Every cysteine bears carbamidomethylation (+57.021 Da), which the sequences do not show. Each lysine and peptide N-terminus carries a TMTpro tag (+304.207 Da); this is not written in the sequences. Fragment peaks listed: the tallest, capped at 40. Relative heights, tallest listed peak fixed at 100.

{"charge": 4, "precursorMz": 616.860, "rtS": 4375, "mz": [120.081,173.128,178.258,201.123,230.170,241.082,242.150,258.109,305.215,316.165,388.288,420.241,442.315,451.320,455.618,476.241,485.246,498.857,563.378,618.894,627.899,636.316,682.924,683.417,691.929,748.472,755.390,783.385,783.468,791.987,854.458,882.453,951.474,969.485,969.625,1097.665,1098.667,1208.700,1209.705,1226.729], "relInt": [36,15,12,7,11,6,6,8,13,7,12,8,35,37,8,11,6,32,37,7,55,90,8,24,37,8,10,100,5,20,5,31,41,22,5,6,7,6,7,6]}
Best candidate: DTDFVSLQEELKK - confident, 99%
Share of listed intensity explained: 87%; Bond coverage: 11 of 12; Stretches of unproven order: T2-D3
Matched peaks:
m/z 120.081: Imm-F
m/z 173.128: int. SL-CO
m/z 201.123: int. SL
m/z 242.150: int. LQ
m/z 258.109: int. QE
m/z 305.215: whole tag
m/z 420.241: b1
m/z 442.315: y2++
m/z 451.320: y1
m/z 498.857: y3++
m/z 563.378: y4++
m/z 618.894: y5-H2O++
m/z 627.899: y5++
m/z 636.316: b3
m/z 682.924: y6-H2O++
m/z 683.417: y6-NH3++
m/z 691.929: y6++
m/z 748.472: y7++
m/z 755.390: a4
m/z 783.385: b4
m/z 783.468: y8-NH3++
m/z 791.987: y8++
m/z 854.458: a5
m/z 882.453: b5
m/z 951.474: b6-H2O
m/z 969.485: b6

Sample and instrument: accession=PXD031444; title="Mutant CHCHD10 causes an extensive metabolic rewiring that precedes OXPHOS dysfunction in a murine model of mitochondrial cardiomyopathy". Species: Mus musculus. The sample: material: heart. The proteins were cleaved with trypsin. Spectra were recorded on Orbitrap Fusion Lumos using HCD fragmentation.